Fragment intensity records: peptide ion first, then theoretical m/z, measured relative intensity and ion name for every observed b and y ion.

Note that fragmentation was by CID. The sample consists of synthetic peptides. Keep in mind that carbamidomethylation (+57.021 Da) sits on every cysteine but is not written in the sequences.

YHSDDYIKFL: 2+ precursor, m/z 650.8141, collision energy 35
279.170 37 y2
301.130 72 b2
388.162 7 b3
391.143 2 b6++
407.265 32 y3
503.188 11 b4
511.733 3 b8++
520.349 14 y4
569.282 19 y9++
585.267 100 b9++
618.215 19 b5
683.413 12 y5
781.279 15 b6
798.440 7 y6
894.363 82 b7
913.467 8 y7
1000.499 73 y8
1022.458 62 b8
1169.526 1 b9

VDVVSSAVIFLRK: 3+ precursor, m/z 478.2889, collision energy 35
215.103 19 b2
314.171 9 b3
413.239 3 b4
467.298 3 y8++
510.814 31 y9++
560.348 50 y10++
609.882 100 y11++
658.341 1 b7
667.396 65 y12++

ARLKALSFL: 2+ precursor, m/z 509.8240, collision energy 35
228.146 7 b2
235.166 15 b4++
270.684 2 b5++
279.170 21 y2
327.227 5 b6++
341.230 5 b3
366.202 6 y3
370.742 10 b7++
396.255 4 y7++
444.277 100 b8++
469.325 26 b4
474.305 3 y8++
479.286 7 y4
540.362 16 b5
550.324 2 y5
653.446 49 b6
678.419 2 y6
740.478 13 b7
791.503 6 y7
887.546 8 b8

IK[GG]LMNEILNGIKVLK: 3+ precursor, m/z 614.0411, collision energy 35
235.160 2 b3++
244.184 6 y4++
260.197 15 y2
300.681 4 b4++
329.237 7 y6++
356.229 24 b2
357.702 10 b5++
359.265 9 y3
386.258 16 y7++
422.223 15 b6++
442.800 22 y8++
469.313 19 b3
478.765 23 b7++
487.360 14 y4
499.342 13 y9++
535.307 4 b8++
563.863 10 y10++
592.329 14 b9++
600.444 21 y5
620.840 10 b10++
657.466 33 y6
677.382 9 b11++
686.405 49 y12++
714.397 13 b5
741.429 7 b12++
742.947 100 y13++
771.509 87 y7
790.963 20 b13++
843.439 71 b6
847.505 27 b14++
864.016 40 y14++
884.593 52 y8
956.523 33 b7
997.677 6 y9
1069.607 8 b8
1240.762 2 y11
1353.756 2 b11

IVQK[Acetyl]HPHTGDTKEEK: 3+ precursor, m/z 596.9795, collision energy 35
213.160 11 b2
276.155 6 y2
341.218 4 b3
405.198 1 y3
441.751 3 b7++
454.222 3 y8++
492.275 2 b8++
511.324 5 b4
520.785 44 b9++
522.751 2 y9++
571.278 18 y10++
578.299 12 b10++
634.341 7 y5
639.807 11 y11++
648.383 12 b5
692.870 2 b12++
724.860 48 y12++
749.368 3 y6
757.392 20 b13++
788.889 100 y13++
806.389 3 y7
821.913 9 b14++
838.424 25 y14++
882.494 1 b7
907.437 5 y8
1044.496 2 y9
1141.548 3 y10
1155.591 1 b10

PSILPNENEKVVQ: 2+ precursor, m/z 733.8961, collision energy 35
246.145 4 y2
298.176 14 b3
358.701 1 y6++
411.260 19 b4
473.308 3 y4
508.313 2 b5
528.770 8 y9++
561.793 2 b10++
585.312 5 y10++
602.351 8 y5
611.327 17 b11++
622.356 2 b6
641.854 4 y11++
660.862 29 b12++
685.370 1 y12++
716.394 12 y6
751.398 4 b7
845.436 3 y7
865.441 1 b8
959.479 3 y8
994.484 3 b9
1056.532 100 y9
1122.579 5 b10
1169.616 12 y10
1221.647 10 b11
1282.700 2 y11
1320.716 17 b12

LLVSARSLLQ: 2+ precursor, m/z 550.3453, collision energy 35
227.175 38 b2
260.160 31 y2
326.244 14 b3
373.245 3 y3
413.276 6 b4
420.769 3 b8++
437.261 53 y8++
460.277 10 y4
477.311 10 b9++
484.313 8 b5
493.803 5 y9++
616.378 19 y5
640.414 15 b6
687.415 18 y6
727.446 11 b7
774.447 79 y7
840.530 69 b8
873.515 96 y8
953.614 100 b9
986.599 2 y9

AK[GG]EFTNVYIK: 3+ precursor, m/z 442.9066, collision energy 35
130.602 2 y2++
147.113 8 y1
222.116 2 b3++
260.197 10 y2
261.668 7 y4++
295.650 7 b4++
314.182 14 b2
318.689 14 y5++
346.174 27 b5++
369.213 12 y6++
403.196 26 b6++
423.260 100 y3
452.730 17 b7++
507.269 4 y8++
522.329 38 y4
534.261 12 b8++
590.293 21 b4
628.338 2 y9++
636.372 53 y5
691.341 12 b5
737.419 9 y6
805.384 15 b6
904.452 1 b7
1067.516 2 b8

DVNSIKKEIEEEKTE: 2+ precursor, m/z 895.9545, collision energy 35
329.146 2 b3
377.203 5 y3
416.178 4 b4
506.246 5 y4
529.262 2 b5
635.288 6 y5
643.335 1 b11++
657.357 1 b6
688.369 2 y11++
707.857 8 b12++
731.885 4 y12++
764.331 10 y6
771.904 100 b13++
785.452 7 b7
788.907 11 y13++
822.428 52 b14++
838.441 20 y14++
877.415 19 y7
914.494 5 b8
1006.458 6 y8
1027.578 12 b9
1134.552 14 y9
1156.621 13 b10
1262.647 14 y10
1285.663 16 b11
1375.731 3 y11
1414.706 15 b12
1462.764 1 y12
1542.801 1 b13

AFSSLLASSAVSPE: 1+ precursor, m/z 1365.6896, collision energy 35
619.345 3 b6
676.315 3 y7
690.382 7 b7
747.352 3 y8
777.414 8 b8
860.436 4 y9
864.446 7 b9
935.483 12 b10
1034.552 68 b11
1121.584 100 b12
1147.584 2 y12
1218.636 8 b13

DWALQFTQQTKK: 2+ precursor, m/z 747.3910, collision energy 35
275.208 5 y2
302.114 41 b2
373.151 75 b3
376.255 8 y3
486.235 30 b4
504.314 22 y4
561.319 52 y9++
596.838 91 y10++
614.293 15 b5
632.373 17 y5
689.878 80 y11++
733.420 46 y6
761.362 8 b6
862.409 18 b7
880.489 100 y7
990.468 17 b8
1008.547 97 y8
1118.526 8 b9
1121.631 40 y9
1192.668 18 y10
1219.574 11 b10
1347.669 6 b11

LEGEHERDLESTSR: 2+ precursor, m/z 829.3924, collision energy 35
363.199 2 y3
450.231 21 y4
482.246 4 y8++
483.717 3 b8++
546.768 1 y9++
566.257 4 b5
579.273 3 y5
604.781 3 b10++
615.297 26 y10++
648.297 2 b11++
679.818 1 y11++
692.357 43 y6
695.299 9 b6
708.329 100 y12++
742.337 4 b13++
772.850 3 y13++
807.384 23 y7
851.401 5 b7
963.485 7 y8
966.428 42 b8
1079.512 3 b9
1208.554 23 b10
1295.586 1 b11
1396.634 1 b12
1483.666 2 b13

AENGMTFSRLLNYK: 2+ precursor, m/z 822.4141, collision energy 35
310.176 23 y2
315.130 2 b3
372.151 6 b4
424.219 29 y3
447.264 1 y7++
497.724 3 b9++
503.192 7 b5
520.798 10 y8++
537.303 19 y4
554.266 3 b10++
571.322 8 y9++
604.240 4 b6
610.808 5 b11++
636.842 10 y10++
650.387 17 y5
665.353 31 y11++
667.830 8 b12++
722.374 100 y12++
749.361 20 b13++
751.308 5 b7
786.896 16 y13++
806.488 20 y6
838.340 1 b8
893.520 27 y7
994.441 22 b9
1040.589 40 y8
1107.525 31 b10
1141.636 53 y9
1220.609 84 b11
1272.677 8 y10
1329.698 10 y11
1334.652 58 b12
1443.741 8 y12
1497.715 26 b13